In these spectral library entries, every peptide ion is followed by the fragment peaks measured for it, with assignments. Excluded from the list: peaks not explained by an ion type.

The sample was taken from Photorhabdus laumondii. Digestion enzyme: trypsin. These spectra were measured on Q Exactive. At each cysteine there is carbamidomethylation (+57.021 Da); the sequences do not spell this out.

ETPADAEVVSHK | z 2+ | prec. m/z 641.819
102.056 24 [a1]
110.072 52 [H immonium]
129.102 79 [y1-H2O]
130.087 36 [y1-NH3]
141.102 81 [int. PA-CO]
147.113 84 [y1]
169.097 108 [int. PA]
203.103 122 [a2]
213.087 79 [b2-H2O]
225.099 22 [int. SH]
231.098 67 [b2]
284.124 155 [int. PAD]
284.171 43 [y2]
310.140 32 [b3-H2O]
355.162 38 [int. PADA]
371.204 92 [y3]
470.272 65 [y4]
484.205 47 [int. PADAE]
496.206 20 [b5-H2O]
517.768 74 [y10-H2O(2+)]
526.773 1000 [y10(2+)]
567.241 18 [b6-H2O]
569.340 60 [y5]
577.295 27 [y11(2+)]
583.276 25 [int. PADAEV]
632.814 71 [precursor-H2O(2+)]
696.291 17 [b7-H2O]
698.384 75 [y6]
769.422 100 [y7]
866.435 17 [y8-H2O]
884.449 193 [y8]
955.487 120 [y9]
1052.539 212 [y10]
P(correct): 99%

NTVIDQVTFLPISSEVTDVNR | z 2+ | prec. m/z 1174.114
175.119 21 [y1]
188.103 18 [a2]
198.088 40 [b2-H2O]
216.098 112 [b2]
244.093 20 [int. DQ]
287.171 41 [a3]
289.162 40 [y2]
297.156 98 [b3-H2O]
315.166 187 [b3]
343.162 18 [int. DQV]
357.177 38 [int. IDQ]
388.230 89 [y3]
428.250 83 [b4]
456.244 35 [int. VIDQ]
503.258 27 [y4]
525.267 24 [b5-H2O]
543.279 37 [b5]
604.305 55 [y5]
653.325 39 [b6-H2O]
654.313 33 [b6-NH3]
671.335 63 [b6]
686.352 19 [y6-NH3]
703.375 34 [y6]
752.394 41 [b7-H2O]
753.382 54 [b7-NH3]
770.404 80 [b7]
832.416 21 [y7]
853.442 37 [b8-H2O]
854.434 38 [b8-NH3]
871.451 24 [b8]
901.441 18 [y8-H2O]
919.449 44 [y8]
1000.510 67 [b9-H2O]
1006.480 94 [y9]
1018.524 34 [b9]
1113.596 20 [b10-H2O]
1114.585 34 [b10-NH3]
1119.565 20 [y10]
1131.608 29 [b10]
1198.609 22 [y11-H2O]
1199.598 29 [y11-NH3]
1216.619 1000 [y11]
1329.703 300 [y12]
1476.771 181 [y13]
1577.820 416 [y14]
1676.889 111 [y15]
1787.921 18 [y16-NH3]
1804.948 41 [y16]
1919.982 113 [y17]
2033.075 42 [y18]
P(correct): 99%

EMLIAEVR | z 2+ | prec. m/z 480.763
72.082 84 [V immonium]
84.045 55 [E-H2O immonium]
86.097 1000 [L/I immonium]
102.056 163 [a1]
104.053 40 [M immonium]
158.093 18 [y1-NH3]
175.119 159 [y1]
185.129 24 [int. IA]
199.181 119 [int. LI-CO]
201.088 18 [int. AE]
217.136 39 [int. ML-CO]
227.175 29 [int. LI]
233.096 284 [a2]
243.080 56 [b2-H2O]
245.131 30 [int. ML]
257.161 25 [y2-NH3]
261.091 203 [b2]
274.188 243 [y2]
356.165 79 [b3-H2O]
374.176 41 [b3]
403.231 105 [y3]
474.268 615 [y4]
587.352 401 [y5]
700.436 294 [y6]
P(correct): 99%

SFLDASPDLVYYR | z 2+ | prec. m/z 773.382
120.081 179 [F immonium]
136.076 59 [Y immonium]
159.076 37 [int. AS]
175.119 117 [y1]
187.072 34 [int. DA]
201.124 72 [int. LD-CO]
207.113 1000 [a2]
213.087 27 [int. PD]
229.119 186 [int. LD]
233.165 54 [int. FL-CO]
235.108 781 [b2]
256.093 42 [int. DAS-H2O]
261.159 44 [int. FL]
274.104 60 [int. DAS]
300.155 86 [int. LDA]
326.171 43 [int. PDL]
338.182 59 [y2]
348.192 96 [b3]
376.188 68 [int. FLD]
387.192 47 [int. LDAS]
445.211 50 [b4-H2O]
463.224 116 [b4]
501.246 168 [y3]
506.265 30 [a5]
516.251 36 [b5-H2O]
534.257 44 [b5]
600.316 91 [y4]
621.286 34 [b6]
713.399 268 [y5]
828.426 56 [y6]
925.479 999 [y7]
1012.511 586 [y8]
1065.537 29 [y9-H2O]
1083.548 404 [y9]
1180.561 41 [y10-H2O]
1198.575 598 [y10]
1311.659 226 [y11]
P(correct): 99%